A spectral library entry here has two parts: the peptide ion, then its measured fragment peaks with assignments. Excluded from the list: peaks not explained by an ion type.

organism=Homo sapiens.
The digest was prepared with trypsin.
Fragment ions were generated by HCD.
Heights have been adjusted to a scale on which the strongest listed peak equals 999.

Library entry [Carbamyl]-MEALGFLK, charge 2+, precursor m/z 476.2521
	picco 120.081: 589 = immonium F
	picco 129.102: 657 = y1-H2O
	picco 130.086: 641 = y1-NH3
	picco 147.059: 180 = a1
	picco 147.113: 833 = y1
	picco 157.134: 107 = internal-AL-CO
	picco 177.102: 121 = internal-GF-CO
	picco 185.128: 121 = internal-AL
	picco 205.097: 86 = internal-GF
	picco 242.150: 207 = internal-ALG
	picco 242.186: 82 = y2-H2O
	picco 260.197: 429 = y2
	picco 276.101: 999 = a2
	picco 304.096: 488 = b2
	picco 318.181: 207 = internal-LGF
	picco 375.134: 364 = b3
	picco 389.219: 129 = internal-ALGF
	picco 407.265: 112 = y3
	picco 464.287: 298 = y4
	picco 577.371: 172 = y5
	picco 648.409: 324 = y6
	picco 777.451: 163 = y7
Match confidence: confident, 99%

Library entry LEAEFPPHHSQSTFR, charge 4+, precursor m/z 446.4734
	picco 110.072: 102 = immonium H
	picco 120.082: 416 = immonium F
	picco 215.140: 396 = a2
	picco 243.135: 210 = b2
	picco 398.534: 279 = y10^3
	picco 431.713: 122 = y7^2
	picco 500.245: 308 = y8^2
	picco 510.270: 115 = y4
	picco 539.766: 89 = y9-H2O^2
	picco 548.771: 532 = y9^2
	picco 588.296: 75 = y10-H2O^2
	picco 597.298: 999 = y10^2
	picco 670.833: 189 = y11^2
	picco 725.360: 176 = y6
	picco 726.354: 128 = y12-H2O^2
	picco 862.420: 294 = y7
	picco 999.483: 88 = y8
	picco 1096.532: 126 = y9
Match confidence: confident, 99%

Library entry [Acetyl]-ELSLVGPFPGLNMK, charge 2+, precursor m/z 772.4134
	picco 102.056: 98 = immonium E
	picco 120.081: 360 = immonium F
	picco 129.102: 149 = y1-H2O
	picco 130.086: 105 = y1-NH3
	picco 144.066: 107 = a1
	picco 147.113: 150 = y1
	picco 155.081: 91 = internal-GP
	picco 173.129: 86 = internal-LS-CO
	picco 201.124: 129 = internal-LS
	picco 257.150: 377 = a2
	picco 267.134: 204 = b2-H2O
	picco 268.166: 77 = internal-PGL
	picco 285.145: 285 = b2
	picco 354.167: 860 = b3-H2O
	picco 372.177: 422 = b3
	picco 382.209: 212 = internal-PGLN
	picco 392.198: 160 = y3
	picco 467.252: 215 = b4-H2O
	picco 513.250: 103 = internal-PGLNM
	picco 641.349: 102 = b6
	picco 642.334: 130 = y6-NH3
	picco 659.355: 999 = y6
	picco 903.475: 158 = y8
	picco 960.499: 365 = y9
	picco 1059.569: 97 = y10
Match confidence: confident, 99%